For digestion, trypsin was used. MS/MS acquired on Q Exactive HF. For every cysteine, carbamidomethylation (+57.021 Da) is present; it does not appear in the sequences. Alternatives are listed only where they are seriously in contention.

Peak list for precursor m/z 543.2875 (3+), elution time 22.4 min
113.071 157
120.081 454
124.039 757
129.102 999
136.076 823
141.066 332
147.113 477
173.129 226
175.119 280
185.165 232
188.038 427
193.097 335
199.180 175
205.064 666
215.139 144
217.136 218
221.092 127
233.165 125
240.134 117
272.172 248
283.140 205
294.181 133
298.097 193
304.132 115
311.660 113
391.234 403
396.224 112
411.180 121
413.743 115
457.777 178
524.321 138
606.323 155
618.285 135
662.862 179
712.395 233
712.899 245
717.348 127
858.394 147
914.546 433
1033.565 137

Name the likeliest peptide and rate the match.
GM[Oxidation]VLCHPGQIKPFK
Estimated probability: 0.99

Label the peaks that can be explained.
[(147.11, "y(1) +K"), (294.18, "y(2) +F"), (391.23, "y(3) +P"), (914.55, "y(8)"), (457.78, "y(8)²⁺"), (606.32, "y(10)²⁺ +CH"), (662.86, "y(11)²⁺ +L"), (712.40, "y(12)²⁺ +V"), (205.06, "b(2) +GM[Oxidation]"), (304.13, "b(3) +V"), (129.10, "y(1)-H2O"), (141.07, "b(2)-CH4SO"), (240.13, "b(3)-CH4SO"), (283.14, "int(PGQ)"), (396.22, "int(PGQI)"), (411.18, "int(LCH)"), (524.32, "int(PGQIK)"), (120.08, "imm F"), (712.90, "y(12)²⁺ iso1")]

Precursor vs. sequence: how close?
The calculated m/z is 543.2864, so the error is +2.0 ppm.

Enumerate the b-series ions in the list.
b2 and b3.

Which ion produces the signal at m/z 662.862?
Assignment for m/z 662.862: y(11)²⁺, i.e. the last 11 residues (LCHPGQIKPFK), charge 2+.